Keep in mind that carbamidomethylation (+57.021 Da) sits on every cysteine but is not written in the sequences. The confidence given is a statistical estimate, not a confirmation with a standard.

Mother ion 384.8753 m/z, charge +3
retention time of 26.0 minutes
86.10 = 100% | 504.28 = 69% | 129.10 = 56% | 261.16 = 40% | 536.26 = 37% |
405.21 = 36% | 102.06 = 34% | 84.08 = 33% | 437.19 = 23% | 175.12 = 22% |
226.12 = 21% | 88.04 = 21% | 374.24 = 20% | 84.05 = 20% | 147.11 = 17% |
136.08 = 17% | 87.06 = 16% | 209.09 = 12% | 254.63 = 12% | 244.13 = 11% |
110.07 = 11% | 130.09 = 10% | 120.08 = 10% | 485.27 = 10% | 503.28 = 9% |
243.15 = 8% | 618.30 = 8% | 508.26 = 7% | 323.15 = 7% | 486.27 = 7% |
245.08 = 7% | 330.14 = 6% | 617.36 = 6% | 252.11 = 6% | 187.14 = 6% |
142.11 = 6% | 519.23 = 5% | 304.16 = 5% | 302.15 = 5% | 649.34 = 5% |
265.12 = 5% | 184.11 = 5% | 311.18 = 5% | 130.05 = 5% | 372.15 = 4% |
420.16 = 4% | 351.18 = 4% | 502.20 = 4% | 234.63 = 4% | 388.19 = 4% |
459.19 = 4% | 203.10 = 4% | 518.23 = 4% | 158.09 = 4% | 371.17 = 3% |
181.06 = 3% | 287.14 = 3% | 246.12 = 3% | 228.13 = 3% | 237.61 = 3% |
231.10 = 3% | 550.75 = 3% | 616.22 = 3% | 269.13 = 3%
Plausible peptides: {"NAHNVIVTER": "firm"}
Modified residues: none; Calculated mass: 1151.6047 Da; Backbone bonds with an ion: 7 of 9; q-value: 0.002; Order not fixed by the main ion series: N1-H3
Annotation:
86.10 = 100% = immonium L/I | 504.28 = 69% = y4 | 129.10 = 56% = ? | 261.16 = 40% = ? | 536.26 = 37% = b5 |
405.21 = 36% = y3 | 102.06 = 34% = immonium E | 84.08 = 33% = ? | 437.19 = 23% = b4 | 175.12 = 22% = y1 |
226.12 = 21% = ? | 88.04 = 21% = ? | 374.24 = 20% = ? | 84.05 = 20% = immonium E-H2O | 147.11 = 17% = ? |
136.08 = 17% = ? | 87.06 = 16% = a1 | 209.09 = 12% = ? | 254.63 = 12% = ? | 244.13 = 11% = y4-NH3(2+) |
110.07 = 11% = immonium H | 130.09 = 10% = ? | 120.08 = 10% = ? | 485.27 = 10% = ? | 503.28 = 9% = ? |
243.15 = 8% = ? | 618.30 = 8% = ? | 508.26 = 7% = a5 | 323.15 = 7% = b3 | 486.27 = 7% = y4-H2O |
245.08 = 7% = ? | 330.14 = 6% = ? | 617.36 = 6% = y5 | 252.11 = 6% = HN internal | 187.14 = 6% = ? |
142.11 = 6% = ? | 519.23 = 5% = b5-NH3 | 304.16 = 5% = y2 | 302.15 = 5% = ? | 649.34 = 5% = b6 |
265.12 = 5% = ? | 184.11 = 5% = ? | 311.18 = 5% = ? | 130.05 = 5% = ? | 372.15 = 4% = ? |
420.16 = 4% = b4-NH3 | 351.18 = 4% = HNV internal | 502.20 = 4% = ? | 234.63 = 4% = ? | 388.19 = 4% = ? |
459.19 = 4% = ? | 203.10 = 4% = TE-CO internal | 518.23 = 4% = ? | 158.09 = 4% = a2 | 371.17 = 3% = ? |
181.06 = 3% = ? | 287.14 = 3% = y2-NH3 | 246.12 = 3% = ? | 228.13 = 3% = ? | 237.61 = 3% = ? |
231.10 = 3% = TE internal | 550.75 = 3% = ? | 616.22 = 3% = ? | 269.13 = 3% = ?

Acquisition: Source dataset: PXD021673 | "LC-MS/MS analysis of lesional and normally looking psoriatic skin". Sample source (organism): Homo sapiens. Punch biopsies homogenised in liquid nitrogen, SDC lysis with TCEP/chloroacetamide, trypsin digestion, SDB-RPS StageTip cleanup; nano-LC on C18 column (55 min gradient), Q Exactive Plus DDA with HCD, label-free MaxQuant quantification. Sample conditions: material: healthy skin; clinical group: healthy volunteer. Protein digestion was performed with trypsin. For these spectra the fragmentation method was HCD.